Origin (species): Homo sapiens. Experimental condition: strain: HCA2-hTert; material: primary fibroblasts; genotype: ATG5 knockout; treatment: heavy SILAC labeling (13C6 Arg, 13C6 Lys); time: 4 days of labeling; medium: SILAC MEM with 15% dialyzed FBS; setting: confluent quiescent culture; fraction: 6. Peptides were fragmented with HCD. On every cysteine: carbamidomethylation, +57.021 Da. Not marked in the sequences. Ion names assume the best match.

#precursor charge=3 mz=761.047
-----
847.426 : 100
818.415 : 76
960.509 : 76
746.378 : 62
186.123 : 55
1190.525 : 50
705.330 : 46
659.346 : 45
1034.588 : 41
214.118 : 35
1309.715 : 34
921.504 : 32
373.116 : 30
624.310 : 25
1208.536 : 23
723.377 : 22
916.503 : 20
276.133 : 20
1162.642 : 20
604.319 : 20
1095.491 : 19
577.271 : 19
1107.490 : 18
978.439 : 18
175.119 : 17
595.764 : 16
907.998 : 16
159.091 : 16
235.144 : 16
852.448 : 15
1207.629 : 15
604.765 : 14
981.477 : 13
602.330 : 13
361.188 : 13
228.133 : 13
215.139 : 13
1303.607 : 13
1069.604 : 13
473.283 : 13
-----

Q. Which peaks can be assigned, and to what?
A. 175.119: y1, 215.139: int TI, 228.133: int NL, 473.283: y4, 577.271: b5, 595.764: b10-H2O++, 602.330: y5, 604.765: b10++, 659.346: y6, 705.330: b6, 746.378: y7, 818.415: b7, 847.426: y8, 960.509: y9, 978.439: b8, 1107.490: b9, 1190.525: b10-H2O, 1208.536: b10, 1303.607: b11-H2O

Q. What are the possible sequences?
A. (pyro)-QSHIQQICETILTSGENLAR (99%)

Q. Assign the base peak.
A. At m/z 847.426: y8, corresponding to the last 8 residues (TSGENLAR), charge 1+.

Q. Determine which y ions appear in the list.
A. y1, y4, y5, y6, y7, y8 and y9.